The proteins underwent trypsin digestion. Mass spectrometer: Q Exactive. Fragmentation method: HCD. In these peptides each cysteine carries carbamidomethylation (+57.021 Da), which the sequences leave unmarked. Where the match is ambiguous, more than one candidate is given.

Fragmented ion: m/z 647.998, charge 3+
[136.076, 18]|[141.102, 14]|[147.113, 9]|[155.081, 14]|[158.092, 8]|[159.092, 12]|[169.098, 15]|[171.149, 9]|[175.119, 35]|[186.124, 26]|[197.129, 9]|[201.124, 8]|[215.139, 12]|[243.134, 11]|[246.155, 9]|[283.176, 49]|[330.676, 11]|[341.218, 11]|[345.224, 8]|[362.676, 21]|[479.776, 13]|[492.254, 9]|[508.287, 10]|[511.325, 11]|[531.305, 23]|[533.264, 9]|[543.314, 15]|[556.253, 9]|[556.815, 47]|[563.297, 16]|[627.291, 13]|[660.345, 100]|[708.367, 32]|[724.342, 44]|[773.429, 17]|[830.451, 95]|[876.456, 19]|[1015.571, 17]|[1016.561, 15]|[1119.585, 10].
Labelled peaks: y1 at 175.119 | y4 at 556.253 | y5 at 627.291 | y6 at 724.342 | y6²⁺ at 362.676 | b7 at 708.367 | b9 at 876.456 | b12 at 1119.585 | y1-NH3 at 158.092 | y4-CH4SO at 492.254 | y5-CH4SO at 563.297 | y6-CH4SO at 660.345 | y6-CH4SO²⁺ at 330.676
Matches: {"AADIVHTPAVSGVPASFM[+15.9949]R": "90%"}
Modified residues: oxidation on M18
Molecular formula: C85H136N24O26S
Explained intensity: 39%
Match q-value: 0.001
Order taken from the database: A1-T7, P8-A9, V10-G12, S16-M18